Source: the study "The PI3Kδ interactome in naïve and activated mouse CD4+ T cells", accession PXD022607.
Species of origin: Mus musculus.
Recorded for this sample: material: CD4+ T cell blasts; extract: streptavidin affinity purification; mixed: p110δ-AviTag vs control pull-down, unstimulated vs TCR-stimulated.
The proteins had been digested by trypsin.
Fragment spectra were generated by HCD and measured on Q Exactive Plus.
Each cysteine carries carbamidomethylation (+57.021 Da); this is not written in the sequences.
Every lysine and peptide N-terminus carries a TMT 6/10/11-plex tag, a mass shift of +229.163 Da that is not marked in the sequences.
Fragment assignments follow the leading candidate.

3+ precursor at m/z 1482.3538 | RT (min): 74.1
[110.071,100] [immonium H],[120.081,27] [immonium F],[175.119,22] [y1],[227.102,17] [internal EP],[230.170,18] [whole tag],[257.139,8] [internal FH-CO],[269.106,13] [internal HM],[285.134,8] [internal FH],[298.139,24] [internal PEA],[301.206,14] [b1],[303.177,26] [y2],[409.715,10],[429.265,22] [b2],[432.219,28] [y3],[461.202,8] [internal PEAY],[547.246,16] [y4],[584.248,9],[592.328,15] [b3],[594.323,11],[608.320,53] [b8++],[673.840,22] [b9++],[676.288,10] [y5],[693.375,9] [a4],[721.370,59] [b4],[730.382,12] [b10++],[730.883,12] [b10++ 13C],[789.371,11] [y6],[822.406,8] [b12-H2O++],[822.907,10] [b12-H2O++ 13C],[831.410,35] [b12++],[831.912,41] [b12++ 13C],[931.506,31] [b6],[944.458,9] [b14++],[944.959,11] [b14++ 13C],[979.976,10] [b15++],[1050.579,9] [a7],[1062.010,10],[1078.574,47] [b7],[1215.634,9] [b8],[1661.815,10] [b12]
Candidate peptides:
#1 AQYEPLFHMLSDPEAYVFTCVNQTAEQQELEDEQR [99%]
Molecular formula: C191[13C]4H291N48[15N]O66S2 | Monoisotopic mass: 4444.0467 Da | Precursor mass error: -1.6 ppm | Cleavages seen: 18 of 34 | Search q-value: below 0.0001 | Neutral mass: 4444.040 Da | Order taken from the database: P5-L6, S11-D12, P13-E14, Y16-E29